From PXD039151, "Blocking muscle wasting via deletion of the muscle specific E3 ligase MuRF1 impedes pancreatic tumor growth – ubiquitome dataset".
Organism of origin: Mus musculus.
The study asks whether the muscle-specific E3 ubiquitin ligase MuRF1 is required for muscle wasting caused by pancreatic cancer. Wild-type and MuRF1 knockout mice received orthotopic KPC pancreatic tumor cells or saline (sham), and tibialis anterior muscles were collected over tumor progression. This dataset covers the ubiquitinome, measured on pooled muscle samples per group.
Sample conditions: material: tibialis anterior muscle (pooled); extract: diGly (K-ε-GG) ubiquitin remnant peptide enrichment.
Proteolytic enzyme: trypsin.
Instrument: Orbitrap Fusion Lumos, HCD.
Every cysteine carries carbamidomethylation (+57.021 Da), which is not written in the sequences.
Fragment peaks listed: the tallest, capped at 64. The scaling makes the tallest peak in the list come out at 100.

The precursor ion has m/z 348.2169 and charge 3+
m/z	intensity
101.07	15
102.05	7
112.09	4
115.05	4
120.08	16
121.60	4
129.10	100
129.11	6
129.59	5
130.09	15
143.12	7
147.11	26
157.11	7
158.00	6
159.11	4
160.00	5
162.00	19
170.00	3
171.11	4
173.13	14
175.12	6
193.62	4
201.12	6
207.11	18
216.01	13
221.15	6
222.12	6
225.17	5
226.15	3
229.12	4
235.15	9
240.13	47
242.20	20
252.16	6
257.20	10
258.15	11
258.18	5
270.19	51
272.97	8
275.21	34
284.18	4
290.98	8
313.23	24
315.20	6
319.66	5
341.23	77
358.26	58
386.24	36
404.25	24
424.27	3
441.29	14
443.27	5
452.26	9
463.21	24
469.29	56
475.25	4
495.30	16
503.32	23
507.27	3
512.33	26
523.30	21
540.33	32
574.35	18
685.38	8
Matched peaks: 147.11 y1 | 275.21 y2 | 404.25 y3 | 503.32 y4 | 252.16 y4^2 | 574.35 y5 | 270.19 b2 | 341.23 b3 | 469.29 b4 | 235.15 b4^2 | 540.33 b5 | 129.10 y1-H2O | 130.09 y1-NH3 | 257.20 y2-H2O | 258.18 y2-NH3 | 129.59 y2-NH3^2 | 386.24 y3-H2O | 193.62 y3-H2O^2 | 685.38 y6-NH3 | 452.26 b4-NH3 | 523.30 b5-NH3 | 129.11 a1 | 242.20 a2 | 313.23 a3 | 441.29 a4 | 512.33 a5 | 143.12 int AV-CO | 171.11 int AV | 201.12 int VE-CO | 229.12 int VE | 240.13 int EK-H2O | 258.15 int EK | 101.07 Imm-Q | 102.05 Imm-E | 112.09 Imm-R-NH3
Peptide: RIAQAVEKK
P(correct): 99%
Could also be: n/a
Chemical formula: C45H83N15O13 | Mass error: -0.6 ppm | Explained intensity: 73% | From protein: Beta-enolase (Eno3, P21550) | Organism: Mus musculus | Order taken from the database: R1-I2